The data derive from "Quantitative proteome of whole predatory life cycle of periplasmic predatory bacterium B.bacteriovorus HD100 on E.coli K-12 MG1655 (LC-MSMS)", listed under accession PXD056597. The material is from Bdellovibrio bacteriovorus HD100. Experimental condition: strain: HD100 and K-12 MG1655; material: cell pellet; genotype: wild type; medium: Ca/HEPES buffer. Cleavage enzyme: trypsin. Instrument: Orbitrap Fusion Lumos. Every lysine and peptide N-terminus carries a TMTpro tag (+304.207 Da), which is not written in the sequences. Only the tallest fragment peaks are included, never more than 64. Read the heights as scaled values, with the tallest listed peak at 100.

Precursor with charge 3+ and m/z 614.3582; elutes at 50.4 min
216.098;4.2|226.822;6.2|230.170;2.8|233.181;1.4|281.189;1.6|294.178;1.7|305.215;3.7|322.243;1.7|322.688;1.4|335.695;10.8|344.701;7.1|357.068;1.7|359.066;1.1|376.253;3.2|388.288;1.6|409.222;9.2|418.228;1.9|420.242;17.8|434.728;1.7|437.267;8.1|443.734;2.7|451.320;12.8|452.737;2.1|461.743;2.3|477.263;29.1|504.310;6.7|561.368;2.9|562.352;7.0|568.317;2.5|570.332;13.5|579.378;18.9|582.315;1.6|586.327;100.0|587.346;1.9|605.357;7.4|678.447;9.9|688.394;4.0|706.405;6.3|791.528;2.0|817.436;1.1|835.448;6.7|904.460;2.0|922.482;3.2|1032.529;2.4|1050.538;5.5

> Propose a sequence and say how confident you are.
  AQTTESQLVQK (firm)

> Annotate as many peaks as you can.
tag ion at 305.215, b1 at 376.253, y1 at 451.320, b2 at 504.310, y2-H2O at 561.368, y2-NH3 at 562.352, y2 at 579.378, b3-H2O at 587.346, b3 at 605.357, y3 at 678.447, b4-H2O at 688.394, b4 at 706.405, y4 at 791.528, b5-H2O at 817.436, b5 at 835.448, b6 at 922.482, b7-H2O at 1032.529, b7 at 1050.538

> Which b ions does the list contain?
b1, b2, b3, b4, b5, b6 and b7.

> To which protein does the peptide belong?
Cytochrome aa3 controlling protein CtaA (ctaA, Q6ML09), residues 236 to 246.